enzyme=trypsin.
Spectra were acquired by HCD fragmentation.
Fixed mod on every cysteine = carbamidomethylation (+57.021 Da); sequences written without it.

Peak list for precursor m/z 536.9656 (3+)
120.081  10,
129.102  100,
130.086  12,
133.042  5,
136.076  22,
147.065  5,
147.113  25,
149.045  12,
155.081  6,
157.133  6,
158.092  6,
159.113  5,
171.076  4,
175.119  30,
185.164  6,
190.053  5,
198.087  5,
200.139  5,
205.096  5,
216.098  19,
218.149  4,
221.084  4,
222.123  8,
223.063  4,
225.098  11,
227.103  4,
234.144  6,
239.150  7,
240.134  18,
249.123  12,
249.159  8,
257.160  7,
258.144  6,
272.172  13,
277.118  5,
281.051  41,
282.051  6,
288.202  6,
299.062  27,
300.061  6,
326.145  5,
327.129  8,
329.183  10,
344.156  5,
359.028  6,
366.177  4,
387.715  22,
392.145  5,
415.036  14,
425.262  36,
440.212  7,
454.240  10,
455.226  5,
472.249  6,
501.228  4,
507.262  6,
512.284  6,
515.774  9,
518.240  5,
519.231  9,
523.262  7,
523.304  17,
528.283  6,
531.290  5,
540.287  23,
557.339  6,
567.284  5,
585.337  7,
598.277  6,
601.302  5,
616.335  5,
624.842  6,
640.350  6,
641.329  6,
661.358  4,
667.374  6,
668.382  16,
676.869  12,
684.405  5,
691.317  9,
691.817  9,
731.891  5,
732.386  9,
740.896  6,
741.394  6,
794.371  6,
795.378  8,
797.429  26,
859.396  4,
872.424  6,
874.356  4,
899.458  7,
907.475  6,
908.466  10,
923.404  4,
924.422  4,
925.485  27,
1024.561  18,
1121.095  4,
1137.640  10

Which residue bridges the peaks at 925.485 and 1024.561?
The gap amounts to 99.076; the matching residue is valine (V) at residue mass 99.068.

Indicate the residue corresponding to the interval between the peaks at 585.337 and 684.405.
Delta = 99.068; match: valine (V) (residue mass 99.068).

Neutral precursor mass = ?
From (m/z − 1.00728) × 3 we get 1607.875 Da.

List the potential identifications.
KQSQLVQEKDHLR
Match probability: 99%

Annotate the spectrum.
175.12 -> y1 +R, 288.20 -> y2 +L, 425.26 -> y3 +H, 540.29 -> y4 +D, 668.38 -> y5 +K, 797.43 -> y6 +E, 925.49 -> y7 +Q, 1024.56 -> y8 +V, 1137.64 -> y9 +L, 676.87 -> y11(2+) +SQ, 740.90 -> y12(2+) +Q, 257.16 -> b2 +KQ, 472.25 -> b4 +SQ, 585.34 -> b5 +L, 684.41 -> b6 +V, 158.09 -> y1-NH3, 523.26 -> y4-NH3, 907.48 -> y7-H2O, 908.47 -> y7-NH3, 624.84 -> y10-NH3(2+), 731.89 -> y12-H2O(2+), 732.39 -> y12-NH3(2+), 239.15 -> b2-H2O, 240.13 -> b2-NH3, 120.08 -> b2-H2O(2+), 454.24 -> b4-H2O, 455.23 -> b4-NH3, 667.37 -> b6-NH3, 557.34 -> a5, 531.29 -> parent-NH3(3+), 326.15 -> int QSQ-H2O, 329.18 -> int SQL, 344.16 -> int QSQ, 366.18 -> int DHL, 501.23 -> int QEKD, 741.39 -> y12(2+) iso1

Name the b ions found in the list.
b2, b4, b5 and b6.

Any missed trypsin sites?
Yes, 2: after K1 and K9.

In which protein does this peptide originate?
Alpha-taxilin (TXLNA, P40222), residues 216 to 228.

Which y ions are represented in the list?
y1, y2, y3, y4, y5, y6, y7, y8, y9, y11 and y12.